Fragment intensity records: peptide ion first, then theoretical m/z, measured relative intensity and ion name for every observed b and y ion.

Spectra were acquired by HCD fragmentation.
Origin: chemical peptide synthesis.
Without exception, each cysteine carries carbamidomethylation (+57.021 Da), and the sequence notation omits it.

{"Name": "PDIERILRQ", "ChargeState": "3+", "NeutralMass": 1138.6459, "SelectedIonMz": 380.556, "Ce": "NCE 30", "peak_list": [[147.076, 500, "y1"], [213.087, 500, "b2"], [303.178, 300, "y2"], [343.227, 700, "y5²⁺"], [407.748, 500, "y6²⁺"], [416.262, 400, "y3"], [464.290, 3799, "y7²⁺"], [521.804, 10000, "y8²⁺"], [529.346, 400, "y4"]]}

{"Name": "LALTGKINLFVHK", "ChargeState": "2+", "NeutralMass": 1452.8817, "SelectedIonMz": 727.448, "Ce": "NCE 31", "peak_list": [[147.113, 3000, "y1"], [185.128, 8198, "b2"], [284.172, 10000, "y2"], [298.213, 2400, "b3"], [383.240, 2300, "y3"], [399.260, 2100, "b4"], [456.282, 700, "b5"], [462.797, 600, "b9²⁺"], [528.322, 2200, "y9²⁺"], [530.309, 2100, "y4"], [578.846, 7100, "y10²⁺"], [584.377, 1700, "b6"], [635.388, 7900, "y11²⁺"], [643.393, 1700, "y5"], [654.395, 1700, "b12²⁺"], [670.906, 4700, "y12²⁺"], [697.461, 2000, "b7"], [757.436, 3999, "y6"], [811.504, 500, "b8"], [870.520, 5400, "y7"], [924.588, 1600, "b9"], [998.615, 1500, "y8"], [1055.636, 6401, "y9"], [1071.656, 1899, "b10"], [1156.684, 5898, "y10"], [1170.724, 4299, "b11"], [1269.768, 1400, "y11"]]}

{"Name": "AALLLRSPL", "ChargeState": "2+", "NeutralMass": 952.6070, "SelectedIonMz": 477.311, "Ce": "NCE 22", "peak_list": [[143.081, 1700, "b2"], [229.155, 1400, "y2"], [256.166, 5498, "b3"], [316.187, 1000, "y3"], [369.250, 2300, "b4"], [406.274, 4299, "y7²⁺"], [411.763, 800, "b8²⁺"], [472.288, 3101, "y4"], [482.334, 1000, "b5"], [585.372, 10000, "y5"], [638.435, 1600, "b6"], [698.456, 7798, "y6"], [725.467, 900, "b7"], [811.540, 3000, "y7"]]}

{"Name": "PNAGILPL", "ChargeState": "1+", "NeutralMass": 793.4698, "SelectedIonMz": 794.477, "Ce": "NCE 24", "peak_list": [[212.103, 200, "b2"], [229.155, 400, "y2"], [283.140, 500, "b3"], [340.162, 500, "b4"], [342.239, 400, "y3"], [453.246, 3000, "b5"], [566.330, 10000, "b6"], [583.381, 100, "y6"], [663.382, 300, "b7"]]}

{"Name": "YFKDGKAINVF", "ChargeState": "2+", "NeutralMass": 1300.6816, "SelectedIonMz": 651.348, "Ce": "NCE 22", "peak_list": [[166.086, 700, "y1"], [265.155, 1000, "y2"], [311.139, 3301, "b2"], [379.198, 500, "y3"], [439.234, 500, "b3"], [462.253, 200, "b8²⁺"], [496.282, 4500, "y9²⁺"], [519.274, 1200, "b9²⁺"], [554.261, 1000, "b4"], [568.809, 10000, "b10²⁺"], [569.816, 1700, "y10²⁺"], [739.377, 500, "b6"], [748.435, 900, "y7"], [810.414, 300, "b7"], [863.462, 2900, "y8"], [923.499, 2500, "b8"], [991.557, 3501, "y9"], [1037.542, 1200, "b9"], [1136.610, 600, "b10"]]}

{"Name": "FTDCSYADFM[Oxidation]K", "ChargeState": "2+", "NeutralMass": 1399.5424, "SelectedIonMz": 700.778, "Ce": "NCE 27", "peak_list": [[147.113, 1100, "y1"], [249.123, 5801, "b2"], [294.148, 1801, "y2"], [364.150, 1700, "b3"], [441.217, 3101, "y3"], [519.207, 1400, "y8²⁺"], [524.181, 800, "b4"], [556.244, 3201, "y4"], [576.720, 900, "y9²⁺"], [611.213, 400, "b5"], [627.281, 4500, "y5"], [774.276, 300, "b6"], [790.344, 4099, "y6"], [845.313, 200, "b7"], [877.376, 6401, "y7"], [960.340, 800, "b8"], [1037.407, 3999, "y8"], [1107.409, 300, "b9"], [1152.434, 10000, "y9"], [1253.481, 2100, "y10"]]}

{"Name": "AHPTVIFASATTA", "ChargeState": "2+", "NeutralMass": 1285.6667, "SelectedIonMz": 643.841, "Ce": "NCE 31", "peak_list": [[191.103, 5098, "y2"], [209.103, 10000, "b2"], [292.150, 1100, "y3"], [306.156, 300, "b3"], [310.182, 200, "b6²⁺"], [383.716, 1300, "b7²⁺"], [407.204, 500, "b4"], [419.235, 2300, "b8²⁺"], [450.219, 200, "y5"], [462.751, 1200, "b9²⁺"], [498.269, 200, "b10²⁺"], [506.272, 1500, "b5"], [548.793, 200, "b11²⁺"], [619.356, 3999, "b6"], [766.425, 2900, "b7"], [837.462, 3501, "b8"], [924.494, 1500, "b9"], [995.531, 1100, "b10"], [1078.578, 1600, "y11"], [1096.579, 700, "b11"]]}

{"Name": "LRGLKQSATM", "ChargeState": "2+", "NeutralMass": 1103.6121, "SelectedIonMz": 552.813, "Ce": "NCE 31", "peak_list": [[150.058, 2942, "y1"], [251.106, 10000, "y2"], [270.192, 1177, "b2"], [348.729, 1177, "b6²⁺"], [392.245, 1765, "b7²⁺"], [427.764, 6470, "b8²⁺"], [440.298, 4119, "b4"], [478.288, 8237, "b9²⁺"], [537.234, 588, "y5"], [568.393, 4707, "b5"], [696.452, 4707, "b6"], [783.484, 2354, "b7"], [835.434, 1177, "y8"], [854.521, 5884, "b8"]]}

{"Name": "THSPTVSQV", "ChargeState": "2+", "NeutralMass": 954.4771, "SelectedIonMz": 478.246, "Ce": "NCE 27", "peak_list": [[118.086, 3101, "y1"], [239.114, 1899, "b2"], [246.145, 2100, "y2"], [312.161, 1500, "b6²⁺"], [326.146, 3301, "b3"], [333.177, 2800, "y3"], [355.677, 3000, "b7²⁺"], [419.706, 1000, "b8²⁺"], [524.246, 4900, "b5"], [623.315, 10000, "b6"], [710.347, 3401, "b7"], [838.405, 5298, "b8"]]}

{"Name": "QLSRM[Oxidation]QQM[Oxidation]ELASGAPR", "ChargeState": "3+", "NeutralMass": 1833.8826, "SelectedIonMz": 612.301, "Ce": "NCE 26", "peak_list": [[242.150, 682, "b2"], [272.172, 454, "y2"], [343.209, 227, "y3"], [380.692, 454, "b6²⁺"], [400.230, 2273, "y4"], [444.721, 682, "b7²⁺"], [474.234, 454, "y9²⁺"], [487.262, 6362, "y5"], [518.239, 909, "b8²⁺"], [538.264, 227, "y10²⁺"], [558.299, 10000, "y6"], [582.760, 3181, "b9²⁺"], [639.302, 909, "b10²⁺"], [671.383, 3181, "y7"], [674.821, 909, "b11²⁺"], [753.861, 454, "y13²⁺"], [760.377, 454, "b6"], [797.377, 4092, "y14²⁺"], [800.426, 2273, "y8"], [853.919, 454, "y15²⁺"], [888.436, 454, "b7"], [947.461, 1136, "y9"]]}

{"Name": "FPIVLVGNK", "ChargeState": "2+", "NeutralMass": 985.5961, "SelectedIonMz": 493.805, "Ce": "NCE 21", "peak_list": [[147.113, 300, "y1"], [245.128, 2300, "b2"], [261.156, 100, "y2"], [318.177, 700, "y3"], [358.213, 1300, "b3"], [371.745, 600, "y7²⁺"], [417.246, 900, "y4"], [420.271, 10000, "y8²⁺"], [457.281, 800, "b4"], [530.330, 1899, "y5"], [570.365, 400, "b5"], [629.398, 2900, "y6"], [669.433, 400, "b6"], [742.482, 4199, "y7"], [839.535, 1400, "y8"]]}

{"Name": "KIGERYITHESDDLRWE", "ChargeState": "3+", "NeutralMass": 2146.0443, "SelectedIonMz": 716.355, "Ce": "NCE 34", "peak_list": [[148.060, 900, "y1"], [242.186, 500, "b2"], [292.679, 100, "b5²⁺"], [334.140, 800, "y2"], [428.250, 300, "b4"], [430.753, 200, "b7²⁺"], [481.277, 400, "b8²⁺"], [490.241, 600, "y3"], [549.806, 2400, "b9²⁺"], [584.352, 400, "b5"], [593.760, 1700, "y9²⁺"], [603.325, 10000, "y4"], [614.328, 2000, "b10²⁺"], [644.284, 400, "y10²⁺"], [657.844, 400, "b11²⁺"], [715.357, 500, "b12²⁺"], [718.352, 2300, "y5"], [747.415, 400, "b6"], [772.871, 1100, "b13²⁺"], [829.413, 400, "b14²⁺"], [860.499, 400, "b7"], [920.411, 4900, "y7"], [924.929, 200, "y14²⁺"], [953.440, 3799, "y15²⁺"], [961.547, 800, "b8"], [1009.982, 2100, "y16²⁺"], [1049.453, 3000, "y8"], [1098.605, 200, "b9"], [1186.512, 600, "y9"], [1287.560, 300, "y10"]]}